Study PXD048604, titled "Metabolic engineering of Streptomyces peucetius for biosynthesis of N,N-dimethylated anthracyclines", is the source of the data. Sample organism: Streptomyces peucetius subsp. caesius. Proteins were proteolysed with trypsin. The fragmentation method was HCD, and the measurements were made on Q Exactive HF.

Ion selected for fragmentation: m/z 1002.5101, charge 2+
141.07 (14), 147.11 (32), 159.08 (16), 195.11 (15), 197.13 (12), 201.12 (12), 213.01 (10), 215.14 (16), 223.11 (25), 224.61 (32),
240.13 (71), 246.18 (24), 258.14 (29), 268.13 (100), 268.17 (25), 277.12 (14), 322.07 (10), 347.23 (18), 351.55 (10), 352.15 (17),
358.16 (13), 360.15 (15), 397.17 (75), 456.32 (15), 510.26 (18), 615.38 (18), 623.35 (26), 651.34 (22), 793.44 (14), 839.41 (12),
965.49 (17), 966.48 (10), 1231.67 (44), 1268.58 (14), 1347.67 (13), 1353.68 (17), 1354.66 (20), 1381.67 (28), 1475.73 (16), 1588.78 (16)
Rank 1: VSVLDHGMTVGDGIFETVK
Estimated probability: 0.99
Modifications: none | Monoisotopic mass: 2003.0034 Da | Precursor error: +1.1 ppm | Matched intensity: 38% | Backbone bonds with an ion: 9 of 18 | Source protein: aminodeoxychorismate lyase (OGH68_06375, A0ABY6I2S6) | Residues the ladder does not order: V1-H6, G7-M8, T9-V10, G11-D12, F15-E16
Peak labels: 147.11 (y1); 246.18 (y2); 347.23 (y3); 623.35 (y5); 793.44 (y7); 965.49 (y9); 1353.68 (y13); 651.34 (b6); 839.41 (b8); 1268.58 (b13); 1381.67 (b14); 268.17 (b3-18); 240.13 (int(TVG-18)); 258.14 (int(TVG))